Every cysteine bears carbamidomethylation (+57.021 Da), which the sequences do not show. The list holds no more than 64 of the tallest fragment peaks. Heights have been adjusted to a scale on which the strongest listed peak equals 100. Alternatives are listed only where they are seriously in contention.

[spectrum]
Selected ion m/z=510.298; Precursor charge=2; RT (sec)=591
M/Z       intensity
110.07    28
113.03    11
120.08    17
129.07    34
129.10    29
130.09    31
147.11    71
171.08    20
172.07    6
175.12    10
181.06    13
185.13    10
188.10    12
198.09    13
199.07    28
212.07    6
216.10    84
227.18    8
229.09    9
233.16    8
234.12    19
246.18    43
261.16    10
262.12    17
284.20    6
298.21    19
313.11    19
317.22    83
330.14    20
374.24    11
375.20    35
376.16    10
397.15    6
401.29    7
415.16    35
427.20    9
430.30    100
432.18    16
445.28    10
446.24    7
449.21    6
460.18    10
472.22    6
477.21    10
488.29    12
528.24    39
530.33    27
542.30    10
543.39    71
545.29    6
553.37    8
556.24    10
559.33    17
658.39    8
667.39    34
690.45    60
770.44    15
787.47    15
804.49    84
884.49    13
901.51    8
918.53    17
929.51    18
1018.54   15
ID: TNNFIIAVK, probability 0.99
Modifications: none | Calculated mass: 1018.5811 Da | Bond coverage: 8 of 8 | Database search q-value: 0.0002
Assignments:
147.11 → y1
246.18 → y2
317.22 → y3
430.30 → y4
543.39 → y5
690.45 → y6
804.49 → y7
918.53 → y8
216.10 → b2
330.14 → b3
477.21 → b4
129.10 → y1-H2O
130.09 → y1-NH3
787.47 → y7-NH3
901.51 → y8-NH3
198.09 → b2-H2O
199.07 → b2-NH3
313.11 → b3-NH3
460.18 → b4-NH3
188.10 → a2
449.21 → a4
185.13 → internal IA
227.18 → internal II
229.09 → internal NN
233.16 → internal FI-CO
234.12 → internal NF-CO
261.16 → internal FI
262.12 → internal NF
284.20 → internal IAV
298.21 → internal IIA
374.24 → internal FII
375.20 → internal NFI
376.16 → internal NNF
445.28 → internal FIIA
488.29 → internal NFII
120.08 → immonium F

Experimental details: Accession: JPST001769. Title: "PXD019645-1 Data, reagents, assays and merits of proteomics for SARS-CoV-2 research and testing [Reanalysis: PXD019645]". The peptides come from proteins digested with trypsin. Instrument used: Orbitrap Fusion Lumos.